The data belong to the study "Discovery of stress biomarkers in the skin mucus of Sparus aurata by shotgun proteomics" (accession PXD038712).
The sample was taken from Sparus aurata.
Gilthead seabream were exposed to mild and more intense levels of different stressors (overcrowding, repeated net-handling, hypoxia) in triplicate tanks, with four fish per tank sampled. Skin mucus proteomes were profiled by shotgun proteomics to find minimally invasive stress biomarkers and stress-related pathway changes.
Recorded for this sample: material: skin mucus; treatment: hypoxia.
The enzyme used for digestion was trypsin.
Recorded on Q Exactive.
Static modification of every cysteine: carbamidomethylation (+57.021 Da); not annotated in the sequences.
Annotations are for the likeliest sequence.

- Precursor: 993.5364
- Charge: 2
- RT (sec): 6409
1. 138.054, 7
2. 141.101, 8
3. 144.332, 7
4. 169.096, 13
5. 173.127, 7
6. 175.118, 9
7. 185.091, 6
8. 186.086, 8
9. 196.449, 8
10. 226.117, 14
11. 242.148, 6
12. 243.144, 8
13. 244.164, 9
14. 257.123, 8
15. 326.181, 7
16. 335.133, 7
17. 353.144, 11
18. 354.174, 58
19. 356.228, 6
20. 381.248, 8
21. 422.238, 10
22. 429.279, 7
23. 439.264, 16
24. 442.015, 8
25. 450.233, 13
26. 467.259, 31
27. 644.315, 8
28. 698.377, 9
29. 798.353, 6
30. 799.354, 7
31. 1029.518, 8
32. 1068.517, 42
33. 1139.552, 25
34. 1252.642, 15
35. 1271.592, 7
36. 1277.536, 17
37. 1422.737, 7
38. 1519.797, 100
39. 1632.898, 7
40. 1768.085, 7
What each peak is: 141.101 (a(2)), 169.096 (b(2)), 175.118 (y(1)), 185.091 (internal-PS), 186.086 (internal-GQ), 226.117 (b(3)), 242.148 (internal-QL), 257.123 (internal-QQ), 326.181 (a(4)), 354.174 (b(4)), 381.248 (internal-LPGL), 439.264 (a(5)), 450.233 (b(5)-NH3), 467.259 (b(5)), 644.315 (y(6)), 1068.517 (y(10)), 1139.552 (y(11)), 1252.642 (y(12)), 1422.737 (y(14)), 1519.797 (y(15))
Sequence: PAGQLPGLLAPAQQPSGPMR (prob. 99%)
Formula: C87H144N26O25S | From protein: RNA helicase (ddx61, A0A671WIK5) | Protein's organism: Sparus aurata | Neutral mass: 1985.058 Da